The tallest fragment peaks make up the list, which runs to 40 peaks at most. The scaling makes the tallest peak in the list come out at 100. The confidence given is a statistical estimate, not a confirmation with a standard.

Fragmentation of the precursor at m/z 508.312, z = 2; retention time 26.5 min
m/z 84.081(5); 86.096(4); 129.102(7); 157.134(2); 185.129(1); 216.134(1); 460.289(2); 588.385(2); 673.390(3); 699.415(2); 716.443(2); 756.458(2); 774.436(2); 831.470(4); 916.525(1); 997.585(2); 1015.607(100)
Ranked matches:
1. KLTPTSKQL (confidence 0.90)
Elemental formula: C45H82N12O14
Calculated monoisotopic mass: 1014.6073 Da
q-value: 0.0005
From protein: WD repeat-containing protein 75 (WDR75, Q8IWA0)
Residues: 676-684
Protein's organism: Homo sapiens
Neutral mass: 1014.609 Da
Stretches of unproven order: K1-L2, P4-K7, Q8-L9
Peak identities:
m/z 84.081(5) [imm. K-17]; 86.096(4) [imm. L/I]; 129.102(7) [?]; 157.134(2) [?]; 185.129(1) [?]; 216.134(1) [?]; 460.289(2) [?]; 588.385(2) [?]; 673.390(3) [y_6]; 699.415(2) [?]; 716.443(2) [?]; 756.458(2) [b_7]; 774.436(2) [y_7]; 831.470(4) [?]; 916.525(1) [?]; 997.585(2) [?]; 1015.607(100) [?]
Likely also present: ALDQKVRSV [z=2] - b_2 185.129, y_4 460.289, y_5 588.385, y_6 716.443, y_7 831.470

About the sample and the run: Biological source: Homo sapiens. Experimental condition: run type: fraction series; strain: SK-N-MC expressing HLA-A*02:01; material: cells; health: Ewing sarcoma; treatment: untreated; extract: HLA class I peptides (bb7.2 immunoprecipitation); fraction: 2. There was no protease digestion in this experiment. Mass spectrometer used: Orbitrap Fusion.